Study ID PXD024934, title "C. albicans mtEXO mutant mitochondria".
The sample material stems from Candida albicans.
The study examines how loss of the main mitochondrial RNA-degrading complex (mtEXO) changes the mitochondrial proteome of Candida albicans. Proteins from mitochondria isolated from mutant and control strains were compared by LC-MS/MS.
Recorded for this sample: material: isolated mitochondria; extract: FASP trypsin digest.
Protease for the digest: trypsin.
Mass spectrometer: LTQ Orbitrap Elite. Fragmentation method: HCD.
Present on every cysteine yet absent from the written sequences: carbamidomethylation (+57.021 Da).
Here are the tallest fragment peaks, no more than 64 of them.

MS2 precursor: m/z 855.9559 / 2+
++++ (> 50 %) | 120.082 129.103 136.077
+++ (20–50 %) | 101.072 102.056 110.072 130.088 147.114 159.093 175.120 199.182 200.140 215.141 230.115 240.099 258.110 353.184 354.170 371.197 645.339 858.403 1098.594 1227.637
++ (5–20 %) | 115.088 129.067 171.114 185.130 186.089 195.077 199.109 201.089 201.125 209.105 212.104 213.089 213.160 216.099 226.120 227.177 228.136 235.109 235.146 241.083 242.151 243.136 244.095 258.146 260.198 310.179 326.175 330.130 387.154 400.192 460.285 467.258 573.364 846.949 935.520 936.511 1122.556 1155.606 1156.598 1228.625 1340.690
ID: QELIEYTNFIEALK 99%
Theoretical neutral mass: 1709.8876 Da
Error: +5.6 ppm
Share of listed intensity explained: 61%
Bond coverage: 9 of 13
Protein: Nuclear pore complex protein (NUP84, A0A1D8PLW7)
Location: 678-691
Measured neutral mass: 1709.897 Da
Fragment matches: 101.07: a1 | 102.06: immonium E | 120.08: immonium F | 129.10: y1-H2O | 130.09: y1-NH3 | 136.08: immonium Y | 147.11: y1 | 185.13: internal-AL | 199.18: internal-LI-CO | 201.09: internal-EA | 215.14: internal-EL-CO | 216.10: internal-TN | 227.18: internal-LI | 230.12: a2 | 240.10: b2-H2O | 241.08: b2-NH3 | 243.14: internal-EL | 258.11: b2 | 260.20: y2 | 353.18: b3-H2O | 354.17: b3-NH3 | 371.20: b3 | 460.29: y4 | 467.26: b4-NH3 | 573.36: y5 | 846.95: p-H2O^2 | 935.52: y8 | 1098.59: y9 | 1227.64: y10